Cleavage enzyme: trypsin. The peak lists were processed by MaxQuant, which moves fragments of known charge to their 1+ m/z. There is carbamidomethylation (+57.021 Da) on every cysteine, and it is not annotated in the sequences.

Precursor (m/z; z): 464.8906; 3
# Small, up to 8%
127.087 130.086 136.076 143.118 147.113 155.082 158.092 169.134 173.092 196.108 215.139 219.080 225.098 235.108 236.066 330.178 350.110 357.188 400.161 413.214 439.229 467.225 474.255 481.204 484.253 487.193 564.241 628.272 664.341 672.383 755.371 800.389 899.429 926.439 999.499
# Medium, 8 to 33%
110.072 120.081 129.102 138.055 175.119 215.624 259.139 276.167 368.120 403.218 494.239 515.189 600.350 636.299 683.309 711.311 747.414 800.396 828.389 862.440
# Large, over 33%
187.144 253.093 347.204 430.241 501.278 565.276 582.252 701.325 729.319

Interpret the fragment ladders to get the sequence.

For precursor m/z 464.8906 and charge 3+: neutral mass 1391.650 Da.

y series, C-terminal end first, starting from the mass of water plus a proton (19.018):
y1 175.119: +156.101 = R
y2 276.167: +101.048 = T
y3 347.204: +71.037 = A
y4 494.239: +147.035 = M(+15.99)
y5 565.276: +71.037 = A
y6 664.341: +99.065 = V
y8 926.439: +262.098 = a gap that fits D + F, or M + M (order open)
Interval from the last y ion to the full peptide (MH+): 466.22 = a stretch of undetermined residues

From a start of one proton (1.007), the b ions read from the N-terminal end:
b2 215.139: +214.132 = a gap that fits L/I + T (order open)
b4 467.225: +252.086 = a gap that fits D + H (order open)
b5 582.252: +115.027 = D
b6 729.319: +147.067 = F
b7 828.389: +99.070 = V
b8 899.429: +71.040 = A

These steps get as far as [214.132][252.086]DFVAM[Oxidation]ATR, leaving the gaps open.

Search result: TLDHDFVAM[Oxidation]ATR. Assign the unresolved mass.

Gap 214.132 -> TL (214.132)
Gap 252.086 -> DH (252.086)
Total: 1391.650 Da calculated, 1391.650 Da from the precursor.

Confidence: confident
Peak annotations: y1 175.119, y2 276.167, y3 347.204, y4 494.239, y5 565.276, y6 664.341, y8 926.439, b2 215.139, b4 467.225, b5 582.252, b6 729.319, b7 828.389, b8 899.429, y1-NH3 158.092, y2-NH3 259.139, y3-NH3 330.178, y4-CH4SO 430.241, y5-CH4SO 501.278, y6-CH4SO 600.350, y7-CH4SO 747.414, y8-CH4SO 862.440, y9-CH4SO 999.499, b5-H2O 564.241, b6-H2O 711.311, a2 187.144, a4 439.229, a6 701.325, a7 800.396, int. AT-H2O 155.082, int. AT 173.092, int. AM[Oxidation] 219.080, int. DH-CO 225.098, int. DH 253.093, int. DHD 368.120, int. HDF 400.161, int. LDHD 481.204, int. DHDF 515.189, immonium H 110.072, immonium F 120.081